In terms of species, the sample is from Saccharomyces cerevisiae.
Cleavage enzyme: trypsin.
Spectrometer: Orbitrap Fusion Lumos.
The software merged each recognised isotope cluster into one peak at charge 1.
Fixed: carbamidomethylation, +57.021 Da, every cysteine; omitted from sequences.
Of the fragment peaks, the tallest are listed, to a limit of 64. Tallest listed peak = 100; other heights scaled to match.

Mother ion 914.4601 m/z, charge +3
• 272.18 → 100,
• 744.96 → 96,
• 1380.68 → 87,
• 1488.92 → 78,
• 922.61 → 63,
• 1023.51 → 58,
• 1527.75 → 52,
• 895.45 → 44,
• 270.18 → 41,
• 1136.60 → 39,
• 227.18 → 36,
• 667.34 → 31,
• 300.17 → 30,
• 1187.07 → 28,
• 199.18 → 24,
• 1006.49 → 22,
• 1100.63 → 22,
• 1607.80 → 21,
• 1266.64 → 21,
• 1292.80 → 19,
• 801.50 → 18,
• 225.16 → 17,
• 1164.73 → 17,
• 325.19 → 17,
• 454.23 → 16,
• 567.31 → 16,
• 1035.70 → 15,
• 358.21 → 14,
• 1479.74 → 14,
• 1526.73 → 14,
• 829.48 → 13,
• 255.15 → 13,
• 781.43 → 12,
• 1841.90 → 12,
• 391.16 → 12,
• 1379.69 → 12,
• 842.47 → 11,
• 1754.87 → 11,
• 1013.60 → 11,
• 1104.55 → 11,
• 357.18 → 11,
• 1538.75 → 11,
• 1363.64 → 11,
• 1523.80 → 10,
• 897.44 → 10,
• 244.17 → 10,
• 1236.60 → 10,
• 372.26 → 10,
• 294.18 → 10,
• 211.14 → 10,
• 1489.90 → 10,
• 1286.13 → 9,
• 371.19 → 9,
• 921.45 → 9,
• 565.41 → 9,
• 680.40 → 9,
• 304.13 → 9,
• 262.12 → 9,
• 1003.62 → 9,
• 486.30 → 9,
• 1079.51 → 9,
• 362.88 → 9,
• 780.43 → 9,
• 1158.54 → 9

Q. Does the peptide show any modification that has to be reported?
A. No modifications to list.

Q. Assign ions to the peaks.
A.
244.17  y2
270.18  b3
357.18  int. NIE
372.26  y3
781.43  b9-H2O
842.47  y7
895.45  y25^3
921.45  y16^2
1079.51  y19^2
1104.55  y9
1158.54  y21^2
1187.07  y22^2
1236.60  y23^2
1286.13  y24^2
1363.64  y11-NH3
1380.68  y11
1479.74  y12
1607.80  y14
1754.87  y15
1841.90  y16

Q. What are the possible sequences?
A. {"GIVVGTGTNTSFGAVFEMMNNIEKPK": "confident, 99%"}